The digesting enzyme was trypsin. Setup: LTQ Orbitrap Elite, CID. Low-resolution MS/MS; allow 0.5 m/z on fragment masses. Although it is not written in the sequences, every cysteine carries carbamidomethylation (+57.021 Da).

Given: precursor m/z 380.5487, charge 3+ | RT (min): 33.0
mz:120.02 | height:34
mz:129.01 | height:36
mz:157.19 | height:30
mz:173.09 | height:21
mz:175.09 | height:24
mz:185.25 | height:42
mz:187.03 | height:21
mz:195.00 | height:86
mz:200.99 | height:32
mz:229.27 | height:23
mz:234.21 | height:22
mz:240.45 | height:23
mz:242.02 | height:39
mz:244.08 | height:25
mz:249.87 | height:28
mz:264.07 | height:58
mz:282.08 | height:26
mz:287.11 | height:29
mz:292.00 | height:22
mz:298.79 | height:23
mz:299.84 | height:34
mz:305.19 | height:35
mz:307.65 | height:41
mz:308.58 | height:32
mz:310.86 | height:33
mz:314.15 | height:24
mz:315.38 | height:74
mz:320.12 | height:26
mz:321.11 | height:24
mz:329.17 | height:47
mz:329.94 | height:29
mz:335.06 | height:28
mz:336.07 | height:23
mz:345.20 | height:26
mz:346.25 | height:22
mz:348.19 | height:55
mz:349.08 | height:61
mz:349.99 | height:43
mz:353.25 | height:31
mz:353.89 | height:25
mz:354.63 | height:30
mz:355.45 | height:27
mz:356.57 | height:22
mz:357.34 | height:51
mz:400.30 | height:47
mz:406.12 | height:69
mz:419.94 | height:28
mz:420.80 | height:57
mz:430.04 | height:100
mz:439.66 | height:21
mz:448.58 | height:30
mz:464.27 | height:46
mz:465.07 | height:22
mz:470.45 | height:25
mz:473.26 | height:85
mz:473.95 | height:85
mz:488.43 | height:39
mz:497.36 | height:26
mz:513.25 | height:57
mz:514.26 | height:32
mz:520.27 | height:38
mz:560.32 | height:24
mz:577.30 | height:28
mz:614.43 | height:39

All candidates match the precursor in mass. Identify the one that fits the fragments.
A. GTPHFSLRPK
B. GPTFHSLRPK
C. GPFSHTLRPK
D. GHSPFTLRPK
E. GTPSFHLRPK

D
b and y ions with a match: 7 for A, 7 for B, 11 for C, 14 for D and 7 for E.

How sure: 99%
Ion assignments:
120.02 → immonium F
195.00 → b2
244.08 → y2
264.07 → b5²⁺ or b3-H2O
282.08 → b3
287.11 → y7³⁺
307.65 → y5²⁺
314.15 → b6²⁺
400.30 → y3
430.04 → y7²⁺
448.58 → b8²⁺
473.26 → y8²⁺
497.36 → b9²⁺
513.25 → y4
614.43 → y5